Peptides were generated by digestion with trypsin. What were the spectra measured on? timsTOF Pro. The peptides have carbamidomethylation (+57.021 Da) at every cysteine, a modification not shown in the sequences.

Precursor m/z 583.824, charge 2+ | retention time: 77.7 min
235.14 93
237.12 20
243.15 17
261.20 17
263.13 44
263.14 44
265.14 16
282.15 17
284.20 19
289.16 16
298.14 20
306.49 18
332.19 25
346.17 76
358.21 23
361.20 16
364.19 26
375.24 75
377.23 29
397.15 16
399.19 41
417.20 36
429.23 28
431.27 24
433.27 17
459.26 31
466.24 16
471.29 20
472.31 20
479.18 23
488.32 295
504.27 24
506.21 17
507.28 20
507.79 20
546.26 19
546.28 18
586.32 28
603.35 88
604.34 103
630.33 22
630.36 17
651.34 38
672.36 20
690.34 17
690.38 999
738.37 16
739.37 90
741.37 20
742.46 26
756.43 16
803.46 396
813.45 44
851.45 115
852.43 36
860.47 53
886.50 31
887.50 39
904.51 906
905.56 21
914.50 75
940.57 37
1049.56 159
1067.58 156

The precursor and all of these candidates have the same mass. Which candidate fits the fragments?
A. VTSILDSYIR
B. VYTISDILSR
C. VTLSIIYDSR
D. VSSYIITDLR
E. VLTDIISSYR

Answer: B

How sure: 99%
Fragment ions:
  375.24 y3+
  488.32 y4+
  603.35 y5+
  690.38 y6+
  803.46 y7+
  904.51 y8+
  1067.58 y9+
  263.14 b2+
  364.19 b3+
  358.21 y3-NH3+
  471.29 y4-NH3+
  586.32 y5-NH3+
  672.36 y6-H2O+
  886.50 y8-H2O+
  1049.56 y9-H2O+
  346.17 b3-H2O+
  459.26 b4-H2O+
  235.14 a2+
  417.20 TISD internal